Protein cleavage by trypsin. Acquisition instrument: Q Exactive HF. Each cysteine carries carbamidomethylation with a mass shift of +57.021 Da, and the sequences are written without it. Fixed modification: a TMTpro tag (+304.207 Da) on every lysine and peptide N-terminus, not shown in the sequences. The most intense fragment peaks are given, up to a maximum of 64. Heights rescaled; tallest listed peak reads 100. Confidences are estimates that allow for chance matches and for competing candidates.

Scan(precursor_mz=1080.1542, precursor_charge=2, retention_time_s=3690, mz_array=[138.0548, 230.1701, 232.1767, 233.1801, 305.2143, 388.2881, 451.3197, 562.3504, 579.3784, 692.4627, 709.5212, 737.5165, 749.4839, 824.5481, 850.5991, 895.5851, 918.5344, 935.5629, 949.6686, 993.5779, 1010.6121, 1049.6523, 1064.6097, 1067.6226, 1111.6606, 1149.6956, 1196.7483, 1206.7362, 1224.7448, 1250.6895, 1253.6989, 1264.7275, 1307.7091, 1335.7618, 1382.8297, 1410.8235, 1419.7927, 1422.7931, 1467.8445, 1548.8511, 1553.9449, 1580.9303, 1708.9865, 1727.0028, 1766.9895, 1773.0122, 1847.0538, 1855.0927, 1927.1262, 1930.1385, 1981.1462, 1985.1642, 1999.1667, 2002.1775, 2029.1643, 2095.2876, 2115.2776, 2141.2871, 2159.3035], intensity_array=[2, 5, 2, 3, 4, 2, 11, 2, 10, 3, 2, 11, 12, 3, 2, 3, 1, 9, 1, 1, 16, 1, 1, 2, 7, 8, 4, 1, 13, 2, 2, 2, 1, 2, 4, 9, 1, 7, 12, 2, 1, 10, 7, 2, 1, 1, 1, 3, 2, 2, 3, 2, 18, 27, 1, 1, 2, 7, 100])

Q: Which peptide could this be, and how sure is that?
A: KSADTLWGIQK - 0.99

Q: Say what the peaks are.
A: 305.21 intact tag, 451.32 y1, 562.35 y2-NH3, 579.38 y2, 692.46 y3, 709.52 a1, 737.52 b1, 749.48 y4, 824.55 b2, 895.59 b3, 918.53 y5-NH3, 935.56 y5, 993.58 b4-NH3, 1010.61 b4, 1111.66 b5, 1149.70 y7, 1196.75 a6, 1206.74 b6-H2O, 1224.74 b6, 1264.73 y8, 1335.76 y9, 1382.83 a7, 1410.82 b7, 1422.79 y10, 1467.84 b8, 1580.93 b9, 1708.99 b10, 2159.30 p